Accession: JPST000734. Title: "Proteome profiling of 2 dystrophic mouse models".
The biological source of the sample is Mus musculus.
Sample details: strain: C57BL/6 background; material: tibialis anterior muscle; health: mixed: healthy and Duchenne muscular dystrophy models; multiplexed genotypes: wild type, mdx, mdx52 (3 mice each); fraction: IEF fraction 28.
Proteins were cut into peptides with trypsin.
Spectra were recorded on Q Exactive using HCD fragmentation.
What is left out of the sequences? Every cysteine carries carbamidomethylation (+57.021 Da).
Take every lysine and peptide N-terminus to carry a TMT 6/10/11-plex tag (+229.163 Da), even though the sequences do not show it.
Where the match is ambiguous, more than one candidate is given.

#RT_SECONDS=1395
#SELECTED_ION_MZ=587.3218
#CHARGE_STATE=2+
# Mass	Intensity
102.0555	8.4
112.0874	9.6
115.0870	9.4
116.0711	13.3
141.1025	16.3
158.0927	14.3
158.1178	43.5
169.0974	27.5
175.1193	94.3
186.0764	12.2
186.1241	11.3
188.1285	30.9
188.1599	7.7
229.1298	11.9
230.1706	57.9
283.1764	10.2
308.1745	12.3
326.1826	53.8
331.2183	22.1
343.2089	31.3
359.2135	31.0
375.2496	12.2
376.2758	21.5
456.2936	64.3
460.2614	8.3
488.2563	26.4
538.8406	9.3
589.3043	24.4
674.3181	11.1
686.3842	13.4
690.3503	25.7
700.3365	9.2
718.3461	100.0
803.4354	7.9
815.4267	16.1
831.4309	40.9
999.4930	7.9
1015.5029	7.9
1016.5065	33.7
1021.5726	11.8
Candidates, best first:
1. EETEIPAR (very strong, 99%)
Elemental formula: C47[13C]4H85N12[15N]O18
Monoisotopic mass: 1172.6240 Da
Error: +4.3 ppm
Bonds covered: 6 of 7
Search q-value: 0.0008
Stretches of unproven order: P6-A7
Peak assignments:
  102.0555 immonium E
  112.0874 immonium R-17
  141.1025 int. PA-28
  158.0927 y1-17
  169.0974 int. PA
  175.1193 y1
  229.1298 y2-17
  230.1706 cleaved tag
  326.1826 y3-17
  331.2183 a1
  343.2089 y3
  359.2135 b1
  456.2936 y4
  460.2614 a2
  488.2563 b2
  589.3043 b3
  686.3842 y6
  690.3503 a4
  700.3365 b4-18
  718.3461 b4
  803.4354 a5
  815.4267 y7
  831.4309 b5